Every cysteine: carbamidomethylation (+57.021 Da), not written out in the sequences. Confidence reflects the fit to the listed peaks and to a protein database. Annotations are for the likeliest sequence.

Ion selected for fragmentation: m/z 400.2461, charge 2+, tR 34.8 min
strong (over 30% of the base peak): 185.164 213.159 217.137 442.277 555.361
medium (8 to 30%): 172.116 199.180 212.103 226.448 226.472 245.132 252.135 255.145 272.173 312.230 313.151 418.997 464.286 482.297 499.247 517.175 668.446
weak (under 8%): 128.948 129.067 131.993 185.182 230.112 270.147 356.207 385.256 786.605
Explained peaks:
272.17  y2 +PR
385.26  y3 +I
442.28  y4 +G
555.36  y5 +I
668.45  y6 +I
245.13  b2 +MI
255.15  y2-NH3
217.14  a2
First choice: MIIGIPR
Confidence: 0.45
Alternative assignments: MILGLPR, 0.45; MLVALPR, 0.05

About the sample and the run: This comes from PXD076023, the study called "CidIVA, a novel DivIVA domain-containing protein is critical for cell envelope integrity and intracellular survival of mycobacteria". Sample conditions: organism: Mycobacterium smegmatis; material: cell lysate immunoprecipitate; treatment: anti-FLAG pull-down; time: 12 h growth. Digest: trypsin. Spectra from orbitrap, fragmentation method HCD.